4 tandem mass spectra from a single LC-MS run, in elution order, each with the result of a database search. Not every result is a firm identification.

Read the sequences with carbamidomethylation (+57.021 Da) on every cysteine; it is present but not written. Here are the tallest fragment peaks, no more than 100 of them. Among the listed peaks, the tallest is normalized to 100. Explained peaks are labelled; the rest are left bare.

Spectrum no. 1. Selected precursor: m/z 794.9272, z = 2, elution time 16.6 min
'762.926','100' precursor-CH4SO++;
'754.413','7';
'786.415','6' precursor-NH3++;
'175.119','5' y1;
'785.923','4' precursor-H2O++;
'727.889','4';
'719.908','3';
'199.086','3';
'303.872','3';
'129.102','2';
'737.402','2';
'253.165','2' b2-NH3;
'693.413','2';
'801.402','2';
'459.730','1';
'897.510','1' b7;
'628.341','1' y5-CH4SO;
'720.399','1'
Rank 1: LREKLQEEM(ox)LQR 0.60

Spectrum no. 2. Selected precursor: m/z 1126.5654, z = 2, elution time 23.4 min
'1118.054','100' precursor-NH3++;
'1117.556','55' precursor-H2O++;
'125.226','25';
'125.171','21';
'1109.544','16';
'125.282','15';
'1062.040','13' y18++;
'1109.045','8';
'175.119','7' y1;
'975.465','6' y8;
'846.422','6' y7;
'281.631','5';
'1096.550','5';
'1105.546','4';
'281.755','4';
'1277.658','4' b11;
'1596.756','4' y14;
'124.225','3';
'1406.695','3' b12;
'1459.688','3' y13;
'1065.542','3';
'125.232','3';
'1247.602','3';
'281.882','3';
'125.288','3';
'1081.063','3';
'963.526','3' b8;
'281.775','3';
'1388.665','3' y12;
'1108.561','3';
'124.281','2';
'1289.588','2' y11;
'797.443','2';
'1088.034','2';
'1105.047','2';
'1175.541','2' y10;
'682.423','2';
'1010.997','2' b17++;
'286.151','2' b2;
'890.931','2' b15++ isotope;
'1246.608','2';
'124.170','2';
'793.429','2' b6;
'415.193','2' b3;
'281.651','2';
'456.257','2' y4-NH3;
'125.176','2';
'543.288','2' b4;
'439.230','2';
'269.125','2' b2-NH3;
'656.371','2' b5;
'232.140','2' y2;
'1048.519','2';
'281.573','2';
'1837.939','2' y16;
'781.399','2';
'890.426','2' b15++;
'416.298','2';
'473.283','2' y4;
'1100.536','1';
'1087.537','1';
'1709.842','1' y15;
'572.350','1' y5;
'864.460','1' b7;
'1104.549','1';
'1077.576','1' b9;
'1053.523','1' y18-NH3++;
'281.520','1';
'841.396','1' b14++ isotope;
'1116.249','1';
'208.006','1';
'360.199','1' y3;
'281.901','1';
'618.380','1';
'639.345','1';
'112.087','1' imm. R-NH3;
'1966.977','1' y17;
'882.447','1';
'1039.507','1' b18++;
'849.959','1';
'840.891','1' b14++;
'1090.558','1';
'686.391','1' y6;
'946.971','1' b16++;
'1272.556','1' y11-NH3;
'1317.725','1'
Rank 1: EREKLHAVNAEECNVLQGR 0.99

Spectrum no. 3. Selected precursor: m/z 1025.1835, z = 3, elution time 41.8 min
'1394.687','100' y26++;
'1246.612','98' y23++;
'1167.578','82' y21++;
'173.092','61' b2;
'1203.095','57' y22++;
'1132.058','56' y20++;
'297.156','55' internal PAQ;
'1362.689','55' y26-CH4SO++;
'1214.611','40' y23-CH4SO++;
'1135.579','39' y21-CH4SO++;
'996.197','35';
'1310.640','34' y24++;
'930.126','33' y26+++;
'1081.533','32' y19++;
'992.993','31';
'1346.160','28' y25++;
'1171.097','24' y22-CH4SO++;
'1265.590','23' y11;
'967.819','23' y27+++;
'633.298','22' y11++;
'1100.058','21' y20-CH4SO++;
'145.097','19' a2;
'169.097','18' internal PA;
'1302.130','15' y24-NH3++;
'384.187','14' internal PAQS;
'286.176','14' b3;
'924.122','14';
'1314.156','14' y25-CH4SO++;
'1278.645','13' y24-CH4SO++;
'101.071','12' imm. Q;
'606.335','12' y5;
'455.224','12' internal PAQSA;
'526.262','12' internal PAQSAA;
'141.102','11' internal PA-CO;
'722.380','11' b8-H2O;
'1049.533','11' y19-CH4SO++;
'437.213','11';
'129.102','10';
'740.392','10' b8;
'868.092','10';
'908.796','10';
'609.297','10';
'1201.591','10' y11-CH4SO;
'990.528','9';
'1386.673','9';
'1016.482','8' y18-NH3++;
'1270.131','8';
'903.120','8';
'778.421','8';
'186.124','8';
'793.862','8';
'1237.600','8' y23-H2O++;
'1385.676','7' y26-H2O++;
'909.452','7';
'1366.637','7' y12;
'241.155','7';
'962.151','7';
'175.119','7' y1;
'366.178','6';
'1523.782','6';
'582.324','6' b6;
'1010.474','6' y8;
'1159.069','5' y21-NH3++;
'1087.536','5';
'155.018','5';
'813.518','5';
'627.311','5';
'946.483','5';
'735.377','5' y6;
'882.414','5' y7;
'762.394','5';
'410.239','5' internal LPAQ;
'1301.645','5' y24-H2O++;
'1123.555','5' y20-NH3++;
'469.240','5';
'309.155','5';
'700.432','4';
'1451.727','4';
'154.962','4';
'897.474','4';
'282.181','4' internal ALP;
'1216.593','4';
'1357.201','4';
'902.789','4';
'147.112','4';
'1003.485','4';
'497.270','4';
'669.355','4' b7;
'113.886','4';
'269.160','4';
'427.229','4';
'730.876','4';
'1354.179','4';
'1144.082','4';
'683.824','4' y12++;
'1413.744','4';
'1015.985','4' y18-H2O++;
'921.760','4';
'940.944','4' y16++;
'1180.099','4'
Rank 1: TALPAQSAATLPARTQETPSAQM(ox)EGFLNR 0.99

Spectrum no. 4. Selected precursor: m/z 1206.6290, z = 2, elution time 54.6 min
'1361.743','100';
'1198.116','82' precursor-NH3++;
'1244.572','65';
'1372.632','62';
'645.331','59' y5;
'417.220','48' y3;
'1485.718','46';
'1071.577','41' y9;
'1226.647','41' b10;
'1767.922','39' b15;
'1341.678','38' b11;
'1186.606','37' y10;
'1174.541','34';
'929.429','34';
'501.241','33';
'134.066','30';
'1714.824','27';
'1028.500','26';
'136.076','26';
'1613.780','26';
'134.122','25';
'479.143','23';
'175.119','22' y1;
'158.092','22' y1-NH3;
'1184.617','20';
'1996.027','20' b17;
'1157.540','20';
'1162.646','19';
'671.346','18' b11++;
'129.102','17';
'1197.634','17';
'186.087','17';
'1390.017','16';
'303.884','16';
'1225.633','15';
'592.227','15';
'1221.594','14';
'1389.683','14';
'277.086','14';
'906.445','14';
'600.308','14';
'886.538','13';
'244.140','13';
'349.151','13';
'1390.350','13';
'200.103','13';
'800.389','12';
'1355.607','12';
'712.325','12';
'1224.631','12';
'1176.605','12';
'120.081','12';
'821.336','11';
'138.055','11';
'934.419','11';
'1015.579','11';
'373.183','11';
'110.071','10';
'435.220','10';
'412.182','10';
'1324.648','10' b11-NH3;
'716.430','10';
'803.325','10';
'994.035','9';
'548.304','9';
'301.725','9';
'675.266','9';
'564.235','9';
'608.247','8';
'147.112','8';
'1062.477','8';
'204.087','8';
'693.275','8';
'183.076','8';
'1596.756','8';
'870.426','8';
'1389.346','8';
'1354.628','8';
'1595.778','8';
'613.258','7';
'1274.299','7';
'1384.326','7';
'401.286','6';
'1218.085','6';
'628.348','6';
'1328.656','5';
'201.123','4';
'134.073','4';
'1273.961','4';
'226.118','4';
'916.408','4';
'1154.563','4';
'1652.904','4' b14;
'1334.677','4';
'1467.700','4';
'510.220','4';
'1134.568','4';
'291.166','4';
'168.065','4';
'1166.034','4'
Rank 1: TKNRLQQELDDLVVDLDNQR 0.90

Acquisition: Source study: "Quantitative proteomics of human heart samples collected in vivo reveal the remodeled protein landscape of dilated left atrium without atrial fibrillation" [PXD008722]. The sample derives from Homo sapiens. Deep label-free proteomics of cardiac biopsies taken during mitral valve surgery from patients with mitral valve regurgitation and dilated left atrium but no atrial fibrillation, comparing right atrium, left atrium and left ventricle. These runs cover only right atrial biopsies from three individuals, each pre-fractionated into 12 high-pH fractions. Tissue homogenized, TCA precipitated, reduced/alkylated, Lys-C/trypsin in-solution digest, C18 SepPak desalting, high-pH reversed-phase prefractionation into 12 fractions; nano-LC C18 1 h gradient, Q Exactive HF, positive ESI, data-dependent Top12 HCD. Conditions of this sample: material: right atrium biopsy; clinical group: mitral valve regurgitation; fraction: 11. Digestion was done with trypsin. The experiment used HCD for fragmentation.